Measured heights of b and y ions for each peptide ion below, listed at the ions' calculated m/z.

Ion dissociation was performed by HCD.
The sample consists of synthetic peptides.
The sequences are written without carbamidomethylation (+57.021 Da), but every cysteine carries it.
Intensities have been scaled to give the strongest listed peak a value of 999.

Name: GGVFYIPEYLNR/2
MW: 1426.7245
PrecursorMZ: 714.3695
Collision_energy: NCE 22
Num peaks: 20
175.119 5 y(1)
214.119 81 b(3)
289.162 13 y(2)
361.187 75 b(4)
396.206 17 y(6)++
402.246 11 y(3)
452.748 13 y(7)++
524.250 218 b(5)
565.309 19 y(4)
607.814 49 y(9)++
637.334 307 b(6)
657.348 5 y(10)++
694.352 8 y(5)
734.387 4 b(7)
791.405 999 y(6)
904.489 217 y(7)
1026.493 5 b(9)
1067.552 167 y(8)
1139.577 4 b(10)
1214.620 38 y(9)

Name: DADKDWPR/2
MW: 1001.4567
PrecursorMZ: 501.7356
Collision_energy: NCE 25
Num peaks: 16
175.119 91 y(1)
187.071 247 b(2)
272.172 328 y(2)
302.098 122 b(3)
351.190 418 y(5)++
408.704 710 y(6)++
430.193 99 b(4)
444.222 979 y(7)++
458.251 999 y(3)
545.220 598 b(5)
573.278 709 y(4)
701.373 284 y(5)
731.299 93 b(6)
816.400 307 y(6)
828.352 15 b(7)
887.437 8 y(7)

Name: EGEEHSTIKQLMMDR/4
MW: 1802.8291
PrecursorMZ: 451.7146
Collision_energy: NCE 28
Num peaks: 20
175.119 291 y(1)
187.071 39 b(2)
211.097 28 y(3)++
276.617 9 y(4)++
290.146 197 y(2)
379.204 9 y(9)+++
397.188 11 y(6)++
421.186 999 y(3)
453.901 35 y(11)+++
461.236 66 y(7)++
496.915 25 y(12)+++
517.778 32 y(8)++
539.929 17 y(13)+++
552.227 345 y(4)
558.936 90 y(14)+++
568.302 38 y(9)++
611.818 92 y(10)++
665.311 141 y(5)
680.347 13 y(11)++
793.370 80 y(6)

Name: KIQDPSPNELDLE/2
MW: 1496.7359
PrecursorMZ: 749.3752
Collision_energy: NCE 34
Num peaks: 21
148.060 920 y(1)
242.186 130 b(2)
261.145 999 y(2)
370.245 437 b(3)
376.171 72 y(3)
440.730 34 b(8)++
485.272 795 b(4)
489.255 35 y(4)
505.251 278 b(9)++
561.793 93 b(10)++
582.325 71 b(5)
619.307 69 b(11)++
669.357 721 b(6)
675.849 44 b(12)++
766.409 42 b(7)
829.394 75 y(7)
880.452 234 b(8)
1009.495 342 b(9)
1013.479 33 y(9)
1122.579 157 b(10)
1237.606 473 b(11)

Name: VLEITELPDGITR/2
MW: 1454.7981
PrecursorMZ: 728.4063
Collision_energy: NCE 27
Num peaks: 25
175.119 18 y(1)
213.160 430 b(2)
276.167 42 y(2)
329.680 7 y(6)++
342.202 588 b(3)
386.222 10 y(7)++
389.251 4 y(3)
446.272 144 y(4)
455.286 105 b(4)
501.267 15 y(9)++
556.334 63 b(5)
557.809 14 y(10)++
561.299 21 y(5)
622.330 22 y(11)++
658.352 999 y(6)
678.872 5 y(12)++
685.377 140 b(6)
771.436 363 y(7)
798.461 51 b(7)
900.479 312 y(8)
1001.526 672 y(9)
1114.610 235 y(10)
1180.646 11 b(11)
1243.653 191 y(11)
1356.737 10 y(12)

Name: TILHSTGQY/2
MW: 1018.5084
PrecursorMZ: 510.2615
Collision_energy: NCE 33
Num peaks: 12
182.081 999 y(1)
215.139 311 b(2)
310.140 31 y(2)
328.223 16 b(3)
465.282 286 b(4)
552.314 202 b(5)
555.241 32 y(5)
653.362 93 b(6)
710.383 244 b(7)
805.384 221 y(7)
838.442 372 b(8)
918.468 22 y(8)

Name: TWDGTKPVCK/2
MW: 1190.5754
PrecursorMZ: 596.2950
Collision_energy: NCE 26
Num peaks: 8
288.134 626 b(2)
307.143 184 y(2)
403.161 165 b(3)
452.731 218 y(8)++
503.265 335 y(4)
545.771 352 y(9)++
789.429 478 y(7)
904.456 999 y(8)

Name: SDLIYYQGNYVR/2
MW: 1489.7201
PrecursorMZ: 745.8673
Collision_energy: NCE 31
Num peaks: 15
175.119 212 y(1)
203.066 135 b(2)
274.187 45 y(2)
316.150 988 b(3)
429.234 162 b(4)
437.251 33 y(3)
551.294 32 y(4)
592.298 54 b(5)
608.315 329 y(5)
736.374 351 y(6)
883.420 18 b(7)
899.437 636 y(7)
1062.500 999 y(8)
1175.584 154 y(9)
1288.668 22 y(10)

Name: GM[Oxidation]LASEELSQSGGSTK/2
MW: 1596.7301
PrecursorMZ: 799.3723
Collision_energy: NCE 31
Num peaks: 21
147.113 48 y(1)
205.064 999 b(2)
248.160 64 y(2)
318.148 679 b(3)
335.193 67 y(3)
389.185 192 b(4)
392.214 63 y(4)
449.235 219 y(5)
476.217 52 b(5)
536.267 369 y(6)
605.260 23 b(6)
664.326 188 y(7)
734.303 54 b(7)
751.358 655 y(8)
847.387 50 b(8)
864.442 387 y(9)
993.485 453 y(10)
1122.527 376 y(11)
1209.559 982 y(12)
1280.596 541 y(13)
1393.681 255 y(14)

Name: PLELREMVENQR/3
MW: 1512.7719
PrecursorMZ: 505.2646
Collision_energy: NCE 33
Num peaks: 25
175.119 32 y(1)
211.144 58 b(2)
303.178 11 y(2)
305.190 6 b(5)++
323.169 2 y(5)++
340.187 15 b(3)
369.711 21 b(6)++
417.220 53 y(3)
435.231 13 b(7)++
453.271 2 b(4)
484.765 4 b(8)++
531.261 26 y(8)++
546.263 72 y(4)
549.287 4 b(9)++
587.803 298 y(9)++
606.308 2 b(10)++
609.372 3 b(5)
645.331 45 y(5)
652.325 764 y(10)++
708.867 999 y(11)++
738.414 10 b(6)
776.372 25 y(6)
869.455 17 b(7)
905.415 34 y(7)
1097.566 3 b(9)

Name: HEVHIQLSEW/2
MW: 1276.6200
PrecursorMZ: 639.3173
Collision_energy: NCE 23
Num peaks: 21
205.097 319 y(1)
267.109 54 b(2)
334.140 104 y(2)
366.177 28 b(3)
372.693 160 b(6)++
421.172 122 y(3)
429.235 219 b(7)++
472.751 178 b(8)++
503.236 84 b(4)
534.256 111 y(4)
537.272 999 b(9)++
616.320 293 b(5)
662.314 107 y(5)
744.379 227 b(6)
775.398 29 y(6)
857.463 329 b(7)
912.457 31 y(7)
944.495 225 b(8)
1011.526 50 y(8)
1073.537 262 b(9)
1140.568 36 y(9)

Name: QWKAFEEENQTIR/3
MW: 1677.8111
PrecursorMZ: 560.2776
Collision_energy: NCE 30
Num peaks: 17
175.119 539 y(1)
259.158 49 y(4)++
288.203 322 y(2)
316.180 89 y(5)++
389.251 626 y(3)
460.219 79 b(7)++
514.277 65 b(4)
517.309 652 y(4)
524.740 53 b(8)++
631.352 999 y(5)
661.346 66 b(5)
682.844 177 y(11)++
760.395 439 y(6)
775.884 75 y(12)++
790.388 76 b(6)
889.437 288 y(7)
1018.480 72 y(8)

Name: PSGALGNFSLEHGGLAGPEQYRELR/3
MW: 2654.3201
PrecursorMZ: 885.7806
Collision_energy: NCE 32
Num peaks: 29
175.119 169 y(1)
185.092 160 b(2)
242.114 324 b(3)
288.203 254 y(2)
313.151 628 b(4)
426.235 184 b(5)
432.738 44 y(6)++
483.256 62 b(6)
574.296 72 y(9)++
597.299 34 b(7)
609.815 49 y(10)++
694.868 54 y(12)++
723.378 184 y(13)++
744.367 135 b(8)
783.389 48 b(17)++
791.908 418 y(14)++
856.429 256 y(15)++
864.469 41 y(6)
912.971 133 y(16)++
956.487 519 y(17)++
1030.021 397 y(18)++
1073.526 57 b(11)
1087.043 234 y(19)++
1115.554 999 y(20)++
1172.096 450 y(21)++
1207.614 118 y(22)++
1218.623 35 y(10)
1236.125 311 y(23)++
1279.641 447 y(24)++